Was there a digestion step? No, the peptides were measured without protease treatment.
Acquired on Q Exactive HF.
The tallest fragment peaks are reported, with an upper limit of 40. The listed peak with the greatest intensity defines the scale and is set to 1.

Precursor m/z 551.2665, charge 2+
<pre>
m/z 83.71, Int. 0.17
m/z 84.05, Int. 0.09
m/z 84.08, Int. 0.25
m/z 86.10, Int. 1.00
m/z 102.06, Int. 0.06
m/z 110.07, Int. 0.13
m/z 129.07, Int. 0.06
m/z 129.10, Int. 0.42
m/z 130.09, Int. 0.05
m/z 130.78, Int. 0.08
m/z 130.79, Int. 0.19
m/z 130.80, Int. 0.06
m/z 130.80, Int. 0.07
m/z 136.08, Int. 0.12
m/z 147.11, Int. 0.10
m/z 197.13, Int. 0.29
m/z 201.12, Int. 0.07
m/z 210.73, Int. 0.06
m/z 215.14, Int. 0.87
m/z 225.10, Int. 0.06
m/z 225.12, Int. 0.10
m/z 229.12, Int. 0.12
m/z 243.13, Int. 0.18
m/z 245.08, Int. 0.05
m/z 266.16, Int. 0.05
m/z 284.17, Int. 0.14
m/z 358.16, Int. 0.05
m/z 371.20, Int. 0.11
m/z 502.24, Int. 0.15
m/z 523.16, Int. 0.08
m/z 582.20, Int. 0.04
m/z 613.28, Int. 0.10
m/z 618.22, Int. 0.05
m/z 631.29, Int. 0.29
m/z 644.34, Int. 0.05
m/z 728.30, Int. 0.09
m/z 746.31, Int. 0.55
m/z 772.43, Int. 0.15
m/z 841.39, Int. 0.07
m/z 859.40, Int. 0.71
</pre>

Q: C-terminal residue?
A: K, that is, lysine.

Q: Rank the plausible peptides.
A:
1. EILDEMSHK (0.99)

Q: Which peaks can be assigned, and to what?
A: 147.11 = y1 +K | 284.17 = y2 +H | 371.20 = y3 +S | 502.24 = y4 +M | 631.29 = y5 +E | 746.31 = y6 +D | 859.40 = y7 +L | 243.13 = b2 +EI | 129.10 = y1-H2O | 130.09 = y1-NH3 | 266.16 = y2-H2O | 613.28 = y5-H2O | 728.30 = y6-H2O | 841.39 = y7-H2O | 225.12 = b2-H2O | 102.06 = a1 | 215.14 = a2 | 201.12 = internal-LD-CO | 225.10 = internal-SH | 229.12 = internal-LD | 245.08 = internal-DE | 358.16 = internal-LDE | 84.05 = imm E-H2O | 84.08 = imm K-NH3 | 86.10 = imm L/I | 110.07 = imm H